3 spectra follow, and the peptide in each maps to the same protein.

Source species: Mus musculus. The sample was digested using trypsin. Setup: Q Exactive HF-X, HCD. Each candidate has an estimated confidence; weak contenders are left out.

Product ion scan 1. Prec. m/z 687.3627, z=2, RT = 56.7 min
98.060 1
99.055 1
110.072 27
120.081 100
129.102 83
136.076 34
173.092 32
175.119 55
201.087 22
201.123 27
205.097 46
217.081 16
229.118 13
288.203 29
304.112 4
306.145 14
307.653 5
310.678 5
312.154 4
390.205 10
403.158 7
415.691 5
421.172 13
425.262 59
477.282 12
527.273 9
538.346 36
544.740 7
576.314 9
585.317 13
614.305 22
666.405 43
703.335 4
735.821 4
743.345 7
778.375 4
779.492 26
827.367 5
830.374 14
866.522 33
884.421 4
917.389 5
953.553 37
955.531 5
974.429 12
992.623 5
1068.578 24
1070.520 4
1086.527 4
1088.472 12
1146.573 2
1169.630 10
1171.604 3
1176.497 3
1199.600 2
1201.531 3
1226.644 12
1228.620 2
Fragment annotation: {"Imm-H": 110.072, "Imm-F": 120.081, "y1+": 175.119, "internal-SL": 201.123, "b2+": 205.097, "internal-TD": 217.081, "y2+": 288.203, "internal-TDS": 304.112, "b3+": 306.145, "b4-H2O+": 403.158, "b4+": 421.172, "y3+": 425.262, "y8++": 477.282, "y4+": 538.346, "y10-H2O++": 576.314, "y10++": 585.317, "y5+": 666.405, "y6+": 779.492, "y7+": 866.522, "y8+": 953.553, "y9+": 1068.578, "b10+": 1086.527, "y10+": 1169.630, "a11+": 1171.604, "b11+": 1199.600, "y11+": 1226.644}
Likeliest peptide: FGTDSSLQIHLR
Match probability: 99%
Other possibilities: nothing close

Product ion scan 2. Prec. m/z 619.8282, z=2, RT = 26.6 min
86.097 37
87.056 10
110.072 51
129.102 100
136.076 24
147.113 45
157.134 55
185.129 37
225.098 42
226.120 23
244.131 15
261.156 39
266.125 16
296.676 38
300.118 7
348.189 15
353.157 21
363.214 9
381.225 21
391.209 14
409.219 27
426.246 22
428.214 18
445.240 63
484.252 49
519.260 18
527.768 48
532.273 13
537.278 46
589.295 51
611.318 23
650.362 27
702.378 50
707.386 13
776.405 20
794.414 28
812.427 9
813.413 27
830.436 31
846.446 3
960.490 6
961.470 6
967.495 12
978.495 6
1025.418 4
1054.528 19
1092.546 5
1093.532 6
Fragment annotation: {"Imm-L/I": 86.097, "Imm-N": 87.056, "Imm-H": 110.072, "y1-H2O+": 129.102, "y1+": 147.113, "a2+": 157.134, "b2+": 185.129, "internal-SH": 225.098, "y2-NH3+": 244.131, "y2+": 261.156, "internal-HQ": 266.125, "y3+": 348.189, "internal-SHQ": 353.157, "a4+": 381.225, "b4-H2O+": 391.209, "b4+": 409.219, "y4-NH3+": 428.214, "y4+": 445.240, "y9++": 484.252, "y10++": 527.768, "y5+": 532.273, "b5+": 537.278, "y6+": 589.295, "precursor-NH3++": 611.318, "b6+": 650.362, "y7+": 702.378, "b7+": 707.386, "b8-H2O+": 776.405, "b8+": 794.414, "y8-H2O+": 812.427, "y8-NH3+": 813.413, "y8+": 830.436, "b10-H2O+": 960.490, "b10-NH3+": 961.470, "y9+": 967.495, "b10+": 978.495, "y10+": 1054.528, "b11+": 1092.546}
Likeliest peptide: ALSHQLGSPSNK
Match probability: 99%
Other possibilities: nothing close

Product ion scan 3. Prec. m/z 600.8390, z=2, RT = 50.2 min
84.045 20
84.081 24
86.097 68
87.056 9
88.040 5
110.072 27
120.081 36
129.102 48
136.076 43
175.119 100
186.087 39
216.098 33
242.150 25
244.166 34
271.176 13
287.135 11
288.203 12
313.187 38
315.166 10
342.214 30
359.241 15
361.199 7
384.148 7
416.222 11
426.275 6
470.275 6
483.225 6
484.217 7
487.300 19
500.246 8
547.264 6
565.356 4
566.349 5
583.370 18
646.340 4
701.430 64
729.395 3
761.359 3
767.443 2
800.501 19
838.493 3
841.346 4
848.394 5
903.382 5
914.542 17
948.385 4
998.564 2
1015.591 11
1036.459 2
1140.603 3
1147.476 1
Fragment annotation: {"Imm-Q-NH3": 84.045, "Imm-L/I": 86.097, "Imm-N": 87.056, "y1+": 175.119, "b2+": 186.087, "internal-NT": 216.098, "internal-LQ": 242.150, "y2-NH3+": 271.176, "b3+": 287.135, "y2+": 288.203, "internal-LQA": 313.187, "internal-TNV": 315.166, "y3-NH3+": 342.214, "y3+": 359.241, "b4-NH3+": 384.148, "internal-LQAL": 426.275, "y4-NH3+": 470.275, "b5-NH3+": 483.225, "y4+": 487.300, "b5+": 500.246, "y6+": 701.430, "y7+": 800.501, "y8+": 914.542, "y9-NH3+": 998.564, "y9+": 1015.591}
Likeliest peptide: ANTNVTLQALR
Match probability: 99%
Other possibilities: nothing close

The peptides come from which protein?
Sal-like protein 4 (Sall4, Q8BX22).

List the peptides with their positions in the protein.
ALSHQLGSPSNK (115-126), ANTNVTLQALR (172-182), FGTDSSLQIHLR (396-407).

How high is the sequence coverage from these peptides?
35/1067 residues (3%).